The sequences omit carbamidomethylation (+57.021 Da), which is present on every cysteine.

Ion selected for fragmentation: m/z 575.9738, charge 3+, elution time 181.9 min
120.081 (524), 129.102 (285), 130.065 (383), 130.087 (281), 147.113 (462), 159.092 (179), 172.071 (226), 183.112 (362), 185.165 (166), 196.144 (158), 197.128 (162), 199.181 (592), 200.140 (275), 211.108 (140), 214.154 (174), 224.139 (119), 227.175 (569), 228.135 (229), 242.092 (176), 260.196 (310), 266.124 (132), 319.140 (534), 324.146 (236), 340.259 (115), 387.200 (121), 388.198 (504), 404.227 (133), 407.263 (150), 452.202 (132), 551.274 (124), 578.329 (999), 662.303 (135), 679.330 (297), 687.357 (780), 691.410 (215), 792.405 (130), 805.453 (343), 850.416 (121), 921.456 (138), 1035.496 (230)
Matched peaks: {"578.329": "y5", "319.140": "int GNF", "120.081": "Imm-F", "388.198": "b6-NH3^2+", "147.113": "y1", "805.453": "y7", "260.196": "y2", "679.330": "b5", "129.102": "y1-H2O", "130.087": "y1-NH3", "200.140": "a2", "324.146": "int WH", "1035.496": "b8", "228.135": "b2", "172.071": "int GN", "691.410": "y6", "159.092": "Imm-W", "407.263": "y3", "211.108": "b2-NH3", "921.456": "b7", "662.303": "b5-NH3", "266.124": "int HQ", "452.202": "int WHQ", "792.405": "b6", "551.274": "b4"}
Top candidate: LNWHQLENIGNFIK, 99%
Intensity explained: 64%; Source protein: Calponin (CNN3, H0Z5D6); Position in protein: 78-91; Neutral mass: 1724.900 Da; Residues the ladder does not order: L1-N2, W3-H4, G10-N11

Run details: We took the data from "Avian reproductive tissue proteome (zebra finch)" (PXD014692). Organism of origin: Taeniopygia guttata. Sample details: run type: fraction series; extract: RIPA buffer protein extract, SDS-PAGE in-gel tryptic digest. Digestion: trypsin. Mass spectrometer: Q Exactive. Fragmentation method: HCD.